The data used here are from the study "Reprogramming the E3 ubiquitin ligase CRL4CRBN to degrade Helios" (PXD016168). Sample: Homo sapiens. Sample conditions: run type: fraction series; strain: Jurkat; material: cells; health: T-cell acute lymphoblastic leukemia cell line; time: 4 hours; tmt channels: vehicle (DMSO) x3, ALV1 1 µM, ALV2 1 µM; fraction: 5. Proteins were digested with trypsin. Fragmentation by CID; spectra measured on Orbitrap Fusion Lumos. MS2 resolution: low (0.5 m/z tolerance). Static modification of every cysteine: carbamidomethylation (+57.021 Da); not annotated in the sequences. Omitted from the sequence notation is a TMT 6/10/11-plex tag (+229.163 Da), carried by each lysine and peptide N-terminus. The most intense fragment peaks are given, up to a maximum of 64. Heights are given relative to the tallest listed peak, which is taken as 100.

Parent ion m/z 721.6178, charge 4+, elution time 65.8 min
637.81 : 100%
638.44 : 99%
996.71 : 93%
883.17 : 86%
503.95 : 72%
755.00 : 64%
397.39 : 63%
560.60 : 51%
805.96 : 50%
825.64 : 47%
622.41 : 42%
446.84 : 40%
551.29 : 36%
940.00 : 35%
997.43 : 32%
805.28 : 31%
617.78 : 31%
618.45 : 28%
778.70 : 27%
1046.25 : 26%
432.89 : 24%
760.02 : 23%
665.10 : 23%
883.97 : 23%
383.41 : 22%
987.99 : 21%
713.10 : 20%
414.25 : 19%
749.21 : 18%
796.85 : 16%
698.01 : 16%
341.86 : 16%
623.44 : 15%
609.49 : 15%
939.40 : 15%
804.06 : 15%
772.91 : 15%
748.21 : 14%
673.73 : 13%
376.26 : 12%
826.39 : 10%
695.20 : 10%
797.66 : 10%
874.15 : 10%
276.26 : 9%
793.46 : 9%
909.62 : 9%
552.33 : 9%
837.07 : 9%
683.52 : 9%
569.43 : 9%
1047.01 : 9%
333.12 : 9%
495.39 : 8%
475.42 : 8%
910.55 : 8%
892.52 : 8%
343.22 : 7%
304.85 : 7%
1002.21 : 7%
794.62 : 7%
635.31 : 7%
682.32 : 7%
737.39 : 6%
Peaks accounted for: 376.26 (y1 +K); 475.42 (y2 +V); 622.41 (y3 +F); 737.39 (y4 +D); 569.43 (y7²⁺ +RDE); 637.81 (y8²⁺ +H); 760.02 (y10²⁺ +ED); 825.64 (y11²⁺ +M); 883.17 (y12²⁺ +D); 939.40 (y13²⁺ +L); 996.71 (y14²⁺ +N); 1046.25 (y15²⁺ +V); 343.22 (b1 +L); 414.25 (b2 +A); 551.29 (b3 +H); 276.26 (b3²⁺); 304.85 (b4²⁺ +G); 333.12 (b5²⁺ +G); 793.46 (b6 +Q); 397.39 (b6²⁺); 892.52 (b7 +V); 446.84 (b7²⁺); 503.95 (b8²⁺ +N); 560.60 (b9²⁺ +L); 617.78 (b10²⁺ +D); 683.52 (b11²⁺ +M); 748.21 (b12²⁺ +E); 805.28 (b13²⁺ +D); 635.31 (b15³⁺ +HR); 755.00 (b18³⁺ +DED); 874.15 (b14²⁺ or y12-H2O²⁺); 552.33 (b3 isotope); 623.44 (y3 isotope)
Match: LAHGGQVNLDMEDHRDEDFVK (confidence 99%)
Molecular formula: C118[13C]8H197N33[15N]2O40S
Precursor mass error: +1.2 ppm
Explained intensity: 61%
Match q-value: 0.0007
From protein: NSFL1 cofactor p47 (NSFL1C, Q9UNZ2)
Residues: 225-245
Measured neutral mass: 2882.442 Da
Order not shown by the fragments: D16-E17